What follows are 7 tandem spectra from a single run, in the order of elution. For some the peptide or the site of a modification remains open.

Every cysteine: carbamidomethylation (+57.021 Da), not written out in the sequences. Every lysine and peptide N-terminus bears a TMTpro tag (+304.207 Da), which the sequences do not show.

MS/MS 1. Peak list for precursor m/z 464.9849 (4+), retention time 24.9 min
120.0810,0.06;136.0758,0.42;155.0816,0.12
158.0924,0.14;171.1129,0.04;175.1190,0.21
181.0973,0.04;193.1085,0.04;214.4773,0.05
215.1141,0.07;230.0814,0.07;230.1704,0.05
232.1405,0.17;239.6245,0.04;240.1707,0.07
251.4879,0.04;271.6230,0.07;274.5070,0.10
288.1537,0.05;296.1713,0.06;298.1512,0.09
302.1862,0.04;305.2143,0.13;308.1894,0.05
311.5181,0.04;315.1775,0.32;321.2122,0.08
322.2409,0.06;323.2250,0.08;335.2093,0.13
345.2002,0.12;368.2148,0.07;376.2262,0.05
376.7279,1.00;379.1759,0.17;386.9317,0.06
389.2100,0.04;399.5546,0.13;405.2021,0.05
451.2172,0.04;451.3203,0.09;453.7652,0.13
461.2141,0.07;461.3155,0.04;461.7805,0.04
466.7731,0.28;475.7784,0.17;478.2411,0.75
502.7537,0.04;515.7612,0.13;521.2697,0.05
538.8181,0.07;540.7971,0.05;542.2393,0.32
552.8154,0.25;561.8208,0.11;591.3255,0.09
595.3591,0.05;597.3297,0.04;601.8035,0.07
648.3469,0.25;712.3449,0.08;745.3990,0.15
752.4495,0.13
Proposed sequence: RAHT(ph)PTPGIYM(ox)GR
Reliability: 98%
PTMs: phosphorylation on T4 and oxidation on M11 | Calculated mass: 1855.9089 Da | Precursor mass error: +0.9 ppm | Protein: Transformer-2 protein homolog alpha (Tra2a, Q6PFR5)
Fragment assignments: 136.0758 -> immonium Y, 155.0816 -> internal PG, 158.0924 -> y1-NH3, 171.1129 -> internal GI, 175.1190 -> y1, 215.1141 -> y2-NH3, 232.1405 -> y2, 239.6245 -> y4-CH4SO++, 271.6230 -> y4++, 305.2143 -> cleaved tag, 315.1775 -> y3-CH4SO, 335.2093 -> b3++, 376.7279 -> b4-H3PO4++, 379.1759 -> y3, 405.2021 -> y7++, 461.3155 -> b1, 475.7784 -> b6-H3PO4++, 478.2411 -> y4-CH4SO, 515.7612 -> b6-H2O++, 542.2393 -> y4, 552.8154 -> b8-H3PO4++, 591.3255 -> y5-CH4SO, 601.8035 -> b8++, 648.3469 -> y6-CH4SO, 712.3449 -> y6, 745.3990 -> y7-CH4SO, 752.4495 -> b4-H3PO4

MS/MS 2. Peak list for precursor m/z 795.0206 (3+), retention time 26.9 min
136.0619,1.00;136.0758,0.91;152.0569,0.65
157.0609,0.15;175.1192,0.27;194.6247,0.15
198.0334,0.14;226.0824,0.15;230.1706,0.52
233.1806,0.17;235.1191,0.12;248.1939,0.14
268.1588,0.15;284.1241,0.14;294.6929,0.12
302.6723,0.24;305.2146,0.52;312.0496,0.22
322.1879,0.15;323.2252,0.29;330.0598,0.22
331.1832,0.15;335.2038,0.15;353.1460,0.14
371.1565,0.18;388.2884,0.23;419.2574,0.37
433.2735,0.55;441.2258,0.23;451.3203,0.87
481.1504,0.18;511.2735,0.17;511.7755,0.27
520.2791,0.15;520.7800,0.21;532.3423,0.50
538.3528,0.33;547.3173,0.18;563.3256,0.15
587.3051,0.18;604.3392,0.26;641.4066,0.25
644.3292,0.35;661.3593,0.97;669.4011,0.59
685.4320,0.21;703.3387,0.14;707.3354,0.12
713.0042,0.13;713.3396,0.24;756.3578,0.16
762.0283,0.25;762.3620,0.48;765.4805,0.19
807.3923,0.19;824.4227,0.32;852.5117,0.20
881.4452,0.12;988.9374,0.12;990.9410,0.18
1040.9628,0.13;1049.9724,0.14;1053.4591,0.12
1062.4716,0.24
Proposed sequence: NQGGYGGSSSSSSYGS(ph)GRRF as its M+1 isotope
Reliability: 20%
Close rivals: NQGGYGGS(ph)SSSSSYGSGRRF as its M+1 isotope (15%); NQGGYGGSSSSSS(ph)YGSGRRF as its M+1 isotope (10%); NQGGYGGSSSSS(ph)SYGSGRRF as its M+1 isotope (10%)
These differ only in where the modification sits.
Fragment assignments, assuming the first: 136.0758 -> immonium Y, 268.1588 -> y4++, 302.6723 -> y5-H3PO4++, 305.2146 -> cleaved tag, 322.1879 -> y2, 331.1832 -> y6-H3PO4++, 419.2574 -> b1, 547.3173 -> b2, 604.3392 -> b3, 644.3292 -> b4-NH3, 661.3593 -> b4, 762.0283 -> precursor-H3PO4+++, 762.3620 -> precursor-H3PO4+++ isotope, 807.3923 -> b5-NH3, 824.4227 -> b5, 881.4452 -> b6

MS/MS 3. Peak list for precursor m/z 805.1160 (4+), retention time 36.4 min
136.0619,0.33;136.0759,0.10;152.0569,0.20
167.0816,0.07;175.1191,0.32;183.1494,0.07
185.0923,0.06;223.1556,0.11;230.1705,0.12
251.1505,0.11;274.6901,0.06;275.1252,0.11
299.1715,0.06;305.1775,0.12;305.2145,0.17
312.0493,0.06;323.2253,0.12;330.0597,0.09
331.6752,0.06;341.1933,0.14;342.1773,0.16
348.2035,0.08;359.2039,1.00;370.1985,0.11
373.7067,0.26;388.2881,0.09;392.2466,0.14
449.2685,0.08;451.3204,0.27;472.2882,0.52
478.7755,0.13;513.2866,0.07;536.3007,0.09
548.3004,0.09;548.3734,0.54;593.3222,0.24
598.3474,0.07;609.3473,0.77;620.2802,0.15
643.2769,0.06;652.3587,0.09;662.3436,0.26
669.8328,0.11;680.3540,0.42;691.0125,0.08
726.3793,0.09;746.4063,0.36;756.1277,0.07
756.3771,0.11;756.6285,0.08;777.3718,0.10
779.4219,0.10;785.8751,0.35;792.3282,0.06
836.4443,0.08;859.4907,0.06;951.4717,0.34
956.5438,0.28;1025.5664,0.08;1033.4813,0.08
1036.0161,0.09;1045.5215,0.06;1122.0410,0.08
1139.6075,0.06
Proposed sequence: SGSGSVGNGSSRYS(ph)PSQNS(ph)PIHHIPSR as its M+1 isotope
Reliability: 45%
Close rivals: SGSGSVGNGSS(ph)RYSPSQNS(ph)PIHHIPSR as its M+1 isotope (15%); SGSGSVGNGS(ph)SRYSPSQNS(ph)PIHHIPSR as its M+1 isotope (15%); SGSGSVGNGSSRY(ph)SPSQNS(ph)PIHHIPSR as its M+1 isotope (5%)
These differ only in where the modification sits.
Protein: Bcl-2-associated transcription factor 1 (Bclaf1, Q8K019)
Fragment assignments, assuming the first: 136.0759 -> immonium Y, 167.0816 -> internal PS-H2O, 175.1191 -> y1, 185.0923 -> internal PS, 223.1556 -> internal IH-CO, 251.1505 -> internal IH, 275.1252 -> internal HH, 305.1775 -> y5++, 305.2145 -> cleaved tag, 341.1933 -> y3-H2O, 342.1773 -> y3-NH3, 348.2035 -> internal PIH, 359.2039 -> y3, 373.7067 -> y6++, 392.2466 -> b1, 449.2685 -> b2, 472.2882 -> y4, 478.7755 -> y8++, 513.2866 -> y9-H3PO4++, 536.3007 -> b3, 593.3222 -> b4, 598.3474 -> internal PIHHI, 609.3473 -> y5, 652.3587 -> a5, 662.3436 -> b5-H2O, 680.3540 -> b5, 726.3793 -> y13-H3PO4++, 746.4063 -> y6, 779.4219 -> b6, 836.4443 -> b7, 859.4907 -> y7, 956.5438 -> y8, 1025.5664 -> y9-H3PO4, 1139.6075 -> y10-H3PO4

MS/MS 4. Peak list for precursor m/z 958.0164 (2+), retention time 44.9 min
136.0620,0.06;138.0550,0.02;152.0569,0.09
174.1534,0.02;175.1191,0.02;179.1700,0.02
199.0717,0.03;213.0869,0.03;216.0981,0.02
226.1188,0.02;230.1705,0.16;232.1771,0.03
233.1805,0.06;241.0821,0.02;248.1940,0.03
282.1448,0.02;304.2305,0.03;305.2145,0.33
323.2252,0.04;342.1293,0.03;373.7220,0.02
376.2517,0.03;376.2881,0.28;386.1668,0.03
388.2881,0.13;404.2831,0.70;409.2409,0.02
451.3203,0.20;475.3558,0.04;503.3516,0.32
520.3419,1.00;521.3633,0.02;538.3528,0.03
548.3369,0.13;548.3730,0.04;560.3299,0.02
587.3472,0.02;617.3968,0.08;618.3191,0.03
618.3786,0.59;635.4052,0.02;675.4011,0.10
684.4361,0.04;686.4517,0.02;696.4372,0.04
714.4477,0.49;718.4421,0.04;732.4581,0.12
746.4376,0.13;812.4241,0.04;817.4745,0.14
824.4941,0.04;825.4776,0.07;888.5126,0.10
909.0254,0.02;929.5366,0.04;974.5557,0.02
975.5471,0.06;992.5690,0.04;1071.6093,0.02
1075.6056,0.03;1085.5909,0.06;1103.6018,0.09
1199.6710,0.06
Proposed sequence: VVN(deam)GAAAS(ph)QPPSK
Reliability: 80%
Fragment assignments: 226.1188 -> internal QP, 282.1448 -> internal PPS, 305.2145 -> cleaved tag, 376.2881 -> a1, 404.2831 -> b1, 451.3203 -> y1, 475.3558 -> a2, 503.3516 -> b2, 520.3419 -> y2-H2O, 538.3528 -> y2, 617.3968 -> y3-H2O, 618.3786 -> b3, 635.4052 -> y3, 675.4011 -> b4, 714.4477 -> y4-H2O, 718.4421 -> a5, 732.4581 -> y4, 746.4376 -> b5, 817.4745 -> b6, 888.5126 -> b7, 909.0254 -> precursor-H3PO4++, 929.5366 -> y6-H3PO4, 1071.6093 -> y8-H3PO4, 1085.5909 -> b9-H3PO4, 1199.6710 -> y10-H3PO4

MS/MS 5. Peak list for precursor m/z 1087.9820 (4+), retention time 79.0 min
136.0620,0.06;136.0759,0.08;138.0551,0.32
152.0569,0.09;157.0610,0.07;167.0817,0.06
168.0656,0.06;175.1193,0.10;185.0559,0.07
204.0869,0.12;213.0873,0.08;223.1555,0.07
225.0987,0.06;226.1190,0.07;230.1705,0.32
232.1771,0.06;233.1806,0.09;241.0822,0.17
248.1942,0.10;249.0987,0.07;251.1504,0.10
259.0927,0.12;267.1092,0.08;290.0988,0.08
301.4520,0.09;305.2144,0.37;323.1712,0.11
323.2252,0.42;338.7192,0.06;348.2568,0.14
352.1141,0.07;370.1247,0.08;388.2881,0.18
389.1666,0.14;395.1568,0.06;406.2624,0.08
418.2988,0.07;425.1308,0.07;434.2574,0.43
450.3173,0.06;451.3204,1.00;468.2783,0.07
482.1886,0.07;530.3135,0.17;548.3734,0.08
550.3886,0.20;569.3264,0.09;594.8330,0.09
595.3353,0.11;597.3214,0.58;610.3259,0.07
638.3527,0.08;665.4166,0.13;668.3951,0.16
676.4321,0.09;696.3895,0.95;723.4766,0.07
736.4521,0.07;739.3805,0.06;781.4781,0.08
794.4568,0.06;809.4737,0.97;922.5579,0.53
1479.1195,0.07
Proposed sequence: EYVLLHESSDTSELDRKEDEDDEEEEMVS(ph)DS as its M+1 isotope
Reliability: 55%
Close rivals: EYVLLHESSDTS(ph)ELDRKEDEDDEEEEMVSDS as its M+1 isotope (15%); EYVLLHESSDT(ph)SELDRKEDEDDEEEEMVSDS as its M+1 isotope (10%)
These differ only in where the modification sits.
Fragment assignments, assuming the first: 136.0759 -> immonium Y, 223.1555 -> internal LH-CO, 241.0822 -> internal EE-H2O, 249.0987 -> internal HE-H2O, 251.1504 -> internal LH, 259.0927 -> internal EE, 267.1092 -> internal HE, 290.0988 -> y3-H3PO4, 305.2144 -> cleaved tag, 389.1666 -> y4-H3PO4, 406.2624 -> a1, 434.2574 -> b1, 530.3135 -> b6++, 569.3264 -> a2, 594.8330 -> b7++, 595.3353 -> b7++ isotope, 597.3214 -> b2, 638.3527 -> b8++, 668.3951 -> a3, 696.3895 -> b3, 739.3805 -> b10++, 781.4781 -> a4, 809.4737 -> b4, 922.5579 -> b5

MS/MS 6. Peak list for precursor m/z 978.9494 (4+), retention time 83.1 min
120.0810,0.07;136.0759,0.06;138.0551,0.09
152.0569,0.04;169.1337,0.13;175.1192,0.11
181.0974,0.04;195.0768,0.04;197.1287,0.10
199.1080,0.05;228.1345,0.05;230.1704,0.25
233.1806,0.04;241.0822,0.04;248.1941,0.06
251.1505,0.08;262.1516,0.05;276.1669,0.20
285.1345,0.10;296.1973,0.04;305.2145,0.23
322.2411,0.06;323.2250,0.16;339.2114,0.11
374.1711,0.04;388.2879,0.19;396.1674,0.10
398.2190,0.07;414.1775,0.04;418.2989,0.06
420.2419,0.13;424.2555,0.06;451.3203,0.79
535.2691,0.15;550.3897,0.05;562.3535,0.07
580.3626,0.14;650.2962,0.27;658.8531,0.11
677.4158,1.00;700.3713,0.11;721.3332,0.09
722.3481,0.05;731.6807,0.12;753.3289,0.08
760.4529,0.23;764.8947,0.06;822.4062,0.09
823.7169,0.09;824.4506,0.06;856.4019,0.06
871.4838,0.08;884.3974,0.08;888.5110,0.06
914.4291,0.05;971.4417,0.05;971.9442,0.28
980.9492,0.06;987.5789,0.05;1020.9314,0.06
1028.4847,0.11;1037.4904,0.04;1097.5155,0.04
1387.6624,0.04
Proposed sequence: DDDAYKT(ph)EDS(ph)DDIHFEPVVQM(ox)PEK as its M+1 isotope
Reliability: 80%
Close rivals: DDDAYKT(ph)EDS(ph)DDIHFEPVVQ(deam)M(ox)PEK (15%)
Either deamidation, or the instrument picked a heavier isotope.
Protein: E3 SUMO-protein ligase RanBP2 (Ranbp2, Q9ERU9)
Fragment assignments, assuming the first: 120.0810 -> immonium F, 136.0759 -> immonium Y, 169.1337 -> internal PV-CO, 197.1287 -> internal PV, 228.1345 -> internal VQ, 251.1505 -> internal IH, 285.1345 -> internal HF, 296.1973 -> internal PVV, 305.2145 -> cleaved tag, 339.2114 -> y3++, 374.1711 -> internal FEP, 396.1674 -> internal HFE-H2O, 398.2190 -> internal IHF, 414.1775 -> internal HFE, 420.2419 -> b1, 424.2555 -> internal PVVQ, 451.3203 -> y1, 535.2691 -> b2, 562.3535 -> y2-H2O, 580.3626 -> y2, 650.2962 -> b3, 658.8531 -> b6++, 677.4158 -> y3, 700.3713 -> b7-H3PO4++, 721.3332 -> b4, 760.4529 -> y4-CH4SO, 764.8947 -> b8-H3PO4++, 822.4062 -> b9-H3PO4++, 824.4506 -> y4, 856.4019 -> a5, 884.3974 -> b5, 888.5110 -> y5-CH4SO, 987.5789 -> y6-CH4SO, 1020.9314 -> b12-H3PO4++

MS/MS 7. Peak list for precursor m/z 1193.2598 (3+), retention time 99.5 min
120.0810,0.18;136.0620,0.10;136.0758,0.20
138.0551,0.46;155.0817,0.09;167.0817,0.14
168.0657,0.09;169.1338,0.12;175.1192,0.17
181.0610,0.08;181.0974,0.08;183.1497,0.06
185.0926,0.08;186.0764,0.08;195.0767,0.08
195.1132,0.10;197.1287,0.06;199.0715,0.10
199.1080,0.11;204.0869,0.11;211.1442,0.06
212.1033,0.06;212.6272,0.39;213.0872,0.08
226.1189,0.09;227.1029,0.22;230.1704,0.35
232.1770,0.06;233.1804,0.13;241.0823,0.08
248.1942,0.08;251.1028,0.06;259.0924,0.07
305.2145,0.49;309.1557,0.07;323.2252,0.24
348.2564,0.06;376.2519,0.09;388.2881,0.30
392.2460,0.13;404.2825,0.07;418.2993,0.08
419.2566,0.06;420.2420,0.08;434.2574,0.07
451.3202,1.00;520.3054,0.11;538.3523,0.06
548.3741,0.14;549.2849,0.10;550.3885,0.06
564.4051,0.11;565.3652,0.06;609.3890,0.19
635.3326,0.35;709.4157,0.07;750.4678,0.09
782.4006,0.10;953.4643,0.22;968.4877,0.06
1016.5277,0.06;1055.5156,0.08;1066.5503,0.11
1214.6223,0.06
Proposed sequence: SQDFGNLFSFPS(ph)YSQKSEDDSAK as its M+1 isotope
Reliability: 35%
Close rivals: SQDFGNLFSFPSYS(ph)QKSEDDSAK as its M+1 isotope (35%); SQDFGNLFS(ph)FPSYSQKSEDDSAK as its M+1 isotope (10%)
These differ only in where the modification sits.
Fragment assignments, assuming the first: 120.0810 -> immonium F, 136.0758 -> immonium Y, 305.2145 -> cleaved tag, 392.2460 -> b1, 451.3202 -> y1, 520.3054 -> b2, 609.3890 -> y3, 635.3326 -> b3, 782.4006 -> b4, 953.4643 -> b6, 968.4877 -> y6, 1016.5277 -> y13-H3PO4++, 1055.5156 -> y7, 1066.5503 -> b7

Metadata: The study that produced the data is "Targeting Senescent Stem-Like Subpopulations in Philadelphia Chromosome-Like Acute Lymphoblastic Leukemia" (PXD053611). Biological source: Mus musculus. Cells were lysed, digested, desalted and labelled with TMT16, then pooled. The pool was separated by high-pH HPLC into 40 fractions concatenated to 20. Phosphopeptides were enriched with TiO2 and analysed on a Q Exactive HF. The sample: run type: fraction series; material: leukemia cells from xenograft; health: CRLF2-rearranged Ph-like B-cell acute lymphoblastic leukemia; treatment: ruxolitinib in vivo; extract: TiO2 phosphopeptide enrichment; mixed channels: ruxolitinib 0, 3, 7, 28, 56 days in two xenograft models; fraction: 12. Digest: trypsin. Fragmentation by HCD; spectra measured on Q Exactive HF.